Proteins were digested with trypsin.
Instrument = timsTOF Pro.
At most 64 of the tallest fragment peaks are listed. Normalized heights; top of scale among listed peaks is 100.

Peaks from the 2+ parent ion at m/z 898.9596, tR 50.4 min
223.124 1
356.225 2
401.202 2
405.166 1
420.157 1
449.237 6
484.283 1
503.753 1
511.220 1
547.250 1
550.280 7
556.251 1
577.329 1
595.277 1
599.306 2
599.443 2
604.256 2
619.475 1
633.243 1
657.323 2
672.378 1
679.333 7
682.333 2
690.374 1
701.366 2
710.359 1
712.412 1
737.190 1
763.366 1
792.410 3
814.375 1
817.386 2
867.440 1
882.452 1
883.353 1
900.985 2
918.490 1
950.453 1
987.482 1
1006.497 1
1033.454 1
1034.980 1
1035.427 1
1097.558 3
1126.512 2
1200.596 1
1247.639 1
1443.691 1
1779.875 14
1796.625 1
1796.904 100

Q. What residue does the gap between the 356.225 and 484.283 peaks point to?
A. Gap: 128.058 | Match: glutamine (Q) | Residue mass: 128.059

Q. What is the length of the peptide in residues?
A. 16 amino acid residues.

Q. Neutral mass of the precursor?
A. With 1.00728 as the proton mass, (m/z − 1.00728) × 2 = 1795.905 Da.

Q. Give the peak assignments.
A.
b(3)+ 356.225
y(4)+ 449.237
b(4)+ 484.283
y(5)+ 550.280
b(5)+ 599.306
y(12)++ 657.323
y(6)+ 679.333
y(7)+ 792.410
b(15)-NH3++ 817.386
b(9)-H2O+ 987.482
y(10)+ 1097.558
b(11)+ 1247.639
parent+ 1796.904

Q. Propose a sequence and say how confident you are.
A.
  KQVQDTFASIETSSQK (confidence 99%)

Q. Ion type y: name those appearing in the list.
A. y4, y5, y6, y7, y10 and y12.